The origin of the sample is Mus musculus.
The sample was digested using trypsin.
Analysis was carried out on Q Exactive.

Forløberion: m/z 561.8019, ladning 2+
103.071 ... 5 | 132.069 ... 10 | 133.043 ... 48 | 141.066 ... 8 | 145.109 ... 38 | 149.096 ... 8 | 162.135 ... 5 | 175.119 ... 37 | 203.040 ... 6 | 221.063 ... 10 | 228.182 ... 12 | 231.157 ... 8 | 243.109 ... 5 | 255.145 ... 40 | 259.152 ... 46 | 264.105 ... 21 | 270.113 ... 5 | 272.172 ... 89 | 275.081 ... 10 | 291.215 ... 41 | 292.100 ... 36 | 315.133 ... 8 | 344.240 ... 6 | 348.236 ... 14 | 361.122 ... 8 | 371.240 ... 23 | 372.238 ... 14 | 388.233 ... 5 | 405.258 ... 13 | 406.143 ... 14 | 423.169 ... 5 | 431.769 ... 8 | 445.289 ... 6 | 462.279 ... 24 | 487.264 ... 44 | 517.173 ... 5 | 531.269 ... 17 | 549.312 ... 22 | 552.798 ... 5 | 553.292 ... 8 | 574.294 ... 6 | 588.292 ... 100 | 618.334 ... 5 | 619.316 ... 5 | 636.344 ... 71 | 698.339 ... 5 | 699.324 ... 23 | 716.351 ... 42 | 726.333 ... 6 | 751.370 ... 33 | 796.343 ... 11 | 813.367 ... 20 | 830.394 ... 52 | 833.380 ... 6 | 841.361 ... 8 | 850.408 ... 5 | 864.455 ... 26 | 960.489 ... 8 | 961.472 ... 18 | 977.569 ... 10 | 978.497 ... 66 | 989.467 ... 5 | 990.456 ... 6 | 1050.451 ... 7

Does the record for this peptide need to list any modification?
Yes. Mods: an iTRAQ 4-plex tag on the N-terminus and an iTRAQ 4-plex tag on K8.

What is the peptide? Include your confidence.
[iTRAQ4plex]-NLDSSGNK[iTRAQ4plex]
Confidence: confident

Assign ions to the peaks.
y1 +K[iTRAQ4plex]	291.215
y2 +N	405.258
y3 +G	462.279
y4 +S	549.312
y5 +S	636.344
y6 +D	751.370
y7 +L	864.455
b1 +[iTRAQ4plex]-N	259.152
b2 +L	372.238
b3 +D	487.264
b4 +S	574.294
y2-17	388.233
y5-18	618.334
y5-17	619.316
a1	231.157
a2	344.240
p-18(2+)	552.798
p-17(2+)	553.292
cleaved tag	145.109

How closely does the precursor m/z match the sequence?
m/z calculated: 561.8033. Resulting error: -2.5 ppm.

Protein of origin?
Scaffold attachment factor B1 (Safb, D3YXK2), residues 47 to 54.

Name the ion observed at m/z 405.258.
m/z 405.258 is due to y2, that is, the last 2 residues (NK), charge 1+.

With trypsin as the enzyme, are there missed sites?
None were missed.